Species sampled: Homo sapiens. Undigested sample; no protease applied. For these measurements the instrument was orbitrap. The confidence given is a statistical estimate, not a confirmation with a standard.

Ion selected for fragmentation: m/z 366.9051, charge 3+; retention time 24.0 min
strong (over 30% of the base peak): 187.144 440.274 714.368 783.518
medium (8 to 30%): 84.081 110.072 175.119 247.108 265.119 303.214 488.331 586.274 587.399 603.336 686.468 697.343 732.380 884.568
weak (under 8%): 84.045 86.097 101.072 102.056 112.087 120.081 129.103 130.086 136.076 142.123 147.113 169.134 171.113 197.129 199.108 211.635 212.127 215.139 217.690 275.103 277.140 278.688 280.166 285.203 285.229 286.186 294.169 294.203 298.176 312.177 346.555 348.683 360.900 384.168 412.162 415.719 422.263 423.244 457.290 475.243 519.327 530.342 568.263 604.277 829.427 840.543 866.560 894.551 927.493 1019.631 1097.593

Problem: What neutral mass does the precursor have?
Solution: With 1.00728 as the proton mass, (m/z − 1.00728) × 3 = 1097.693 Da.

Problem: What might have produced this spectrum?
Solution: {"TITPVVGKKR": "firm, 99%"}

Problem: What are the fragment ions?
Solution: y1 (175.119) | y2 (303.214) | y4 (488.331) | y5 (587.399) | y5(2+) (294.203) | y6 (686.468) | y7 (783.518) | y8 (884.568) | b2 (215.139) | y2-18 (285.203) | y2-17 (286.186) | y8-18 (866.560) | b2-18 (197.129) | b3-18 (298.176) | a2 (187.144) | parent-18(3+) (360.900) | immonium K-17 (84.081) | immonium L/I (86.097) | immonium R-17 (112.087)